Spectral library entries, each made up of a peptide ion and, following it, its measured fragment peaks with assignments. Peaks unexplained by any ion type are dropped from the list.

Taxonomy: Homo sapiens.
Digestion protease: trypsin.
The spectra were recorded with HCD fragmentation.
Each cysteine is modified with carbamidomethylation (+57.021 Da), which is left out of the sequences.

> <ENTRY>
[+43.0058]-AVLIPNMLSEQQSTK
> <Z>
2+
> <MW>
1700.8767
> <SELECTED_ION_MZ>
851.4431
MZ 129.102 INT 51 "y1-H2O", MZ 147.113 INT 50 "y1"
MZ 199.181 INT 82 "int(LI-CO)", MZ 212.103 INT 48 "int(PN)"
MZ 214.118 INT 526 "b2", MZ 227.175 INT 30 "int(LI)"
MZ 299.208 INT 123 "a3", MZ 327.202 INT 999 "b3"
MZ 440.285 INT 147 "b4", MZ 631.806 INT 178 "y11++"
MZ 720.353 INT 27 "y6", MZ 807.388 INT 90 "y7"
MZ 920.466 INT 71 "y8", MZ 1244.585 INT 53 "y11-H2O"
MZ 1262.605 INT 981 "y11", MZ 1375.679 INT 63 "y12"
//
P(correct): 0.99